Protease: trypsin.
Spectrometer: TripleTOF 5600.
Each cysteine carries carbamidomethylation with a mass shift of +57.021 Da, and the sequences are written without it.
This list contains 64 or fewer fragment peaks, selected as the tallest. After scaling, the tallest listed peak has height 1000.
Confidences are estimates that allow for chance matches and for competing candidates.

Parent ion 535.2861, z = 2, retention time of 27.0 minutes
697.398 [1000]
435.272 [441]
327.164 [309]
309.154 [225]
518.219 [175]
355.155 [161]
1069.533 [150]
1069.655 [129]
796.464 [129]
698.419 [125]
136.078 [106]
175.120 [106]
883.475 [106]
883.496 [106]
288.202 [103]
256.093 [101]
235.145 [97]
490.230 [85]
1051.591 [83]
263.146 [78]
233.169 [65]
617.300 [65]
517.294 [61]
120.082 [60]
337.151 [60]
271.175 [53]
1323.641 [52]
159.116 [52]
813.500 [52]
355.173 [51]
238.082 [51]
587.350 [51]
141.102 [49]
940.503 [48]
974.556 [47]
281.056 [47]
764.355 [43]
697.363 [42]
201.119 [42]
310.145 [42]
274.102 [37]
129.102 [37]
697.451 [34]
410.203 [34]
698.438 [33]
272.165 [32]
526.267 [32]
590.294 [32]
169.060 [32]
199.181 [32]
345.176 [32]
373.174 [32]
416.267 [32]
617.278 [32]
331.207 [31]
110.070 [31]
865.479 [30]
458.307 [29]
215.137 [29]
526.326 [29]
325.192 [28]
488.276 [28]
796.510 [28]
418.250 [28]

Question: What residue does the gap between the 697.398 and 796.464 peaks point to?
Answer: The spacing comes out at 99.066. That corresponds to valine (V), residue mass 99.068.

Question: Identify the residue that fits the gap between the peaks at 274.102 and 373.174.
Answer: Gap 99.072: valine (V), residue mass 99.068.

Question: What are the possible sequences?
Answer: EGSVYVFLR, probability 0.99

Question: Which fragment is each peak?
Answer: imm F (120.08) | imm Y (136.08) | b2-H2O (169.06) | y1 (175.12) | b3-H2O (256.09) | y2-NH3 (271.18) | b3 (274.10) | y2 (288.20) | a4 (345.18) | b4-H2O (355.16) | b4 (373.17) | YVF internal (410.20) | y3-NH3 (418.25) | y3 (435.27) | b5-H2O (518.22) | b6-H2O (617.30) | y5 (697.40) | b7-H2O (764.36) | y6 (796.46) | y7-H2O (865.48) | y7 (883.50)

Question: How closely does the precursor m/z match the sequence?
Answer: Theoretical m/z 535.2875; mass error -2.6 ppm.